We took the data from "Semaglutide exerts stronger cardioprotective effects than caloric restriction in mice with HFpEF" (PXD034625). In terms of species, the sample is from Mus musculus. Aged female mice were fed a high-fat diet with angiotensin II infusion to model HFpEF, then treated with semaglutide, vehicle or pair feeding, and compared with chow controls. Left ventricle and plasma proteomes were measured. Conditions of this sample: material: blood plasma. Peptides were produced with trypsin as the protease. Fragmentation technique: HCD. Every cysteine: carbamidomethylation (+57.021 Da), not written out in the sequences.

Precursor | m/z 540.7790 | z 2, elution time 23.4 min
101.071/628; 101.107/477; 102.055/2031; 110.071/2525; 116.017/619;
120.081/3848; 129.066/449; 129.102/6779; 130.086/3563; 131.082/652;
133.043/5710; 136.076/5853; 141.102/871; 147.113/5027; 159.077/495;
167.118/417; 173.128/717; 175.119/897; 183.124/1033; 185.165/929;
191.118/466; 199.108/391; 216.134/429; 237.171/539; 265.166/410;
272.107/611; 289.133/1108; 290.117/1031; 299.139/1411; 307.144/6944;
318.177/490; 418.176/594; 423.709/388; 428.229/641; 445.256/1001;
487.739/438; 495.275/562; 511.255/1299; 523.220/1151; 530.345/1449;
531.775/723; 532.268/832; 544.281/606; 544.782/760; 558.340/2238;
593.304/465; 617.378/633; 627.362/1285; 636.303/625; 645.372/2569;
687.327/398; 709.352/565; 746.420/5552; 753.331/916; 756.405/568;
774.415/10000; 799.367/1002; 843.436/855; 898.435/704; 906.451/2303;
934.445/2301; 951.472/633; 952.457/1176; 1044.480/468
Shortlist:
  [+26.0157]-RVYLSECK | 90%
Theoretical neutral mass: 1079.5434 Da | Error: +0.1 ppm | Matched intensity: 74% | Cleavages seen: 7 of 7 | Source protein: Plasminogen (Plg, P20918) | Protein's organism: Mus musculus | Precursor neutral mass: 1079.543 Da
Annotation: [(147.113, "y1"), (307.144, "y2"), (523.220, "y4"), (636.303, "y5"), (799.367, "y6"), (898.435, "y7"), (183.124, "b1"), (445.256, "b3"), (558.340, "b4"), (645.372, "b5"), (774.415, "b6"), (934.445, "b7"), (129.102, "y1-H2O"), (130.086, "y1-NH3"), (289.133, "y2-H2O"), (290.117, "y2-NH3"), (418.176, "y3-H2O"), (265.166, "b2-NH3"), (428.229, "b3-NH3"), (627.362, "b5-H2O"), (756.405, "b6-H2O"), (530.345, "a4"), (617.378, "a5"), (746.420, "a6"), (906.451, "a7"), (531.775, "parent-H2O^2"), (532.268, "parent-NH3^2"), (101.107, "immonium K"), (102.055, "immonium E"), (133.043, "immonium C(cam)"), (136.076, "immonium Y")]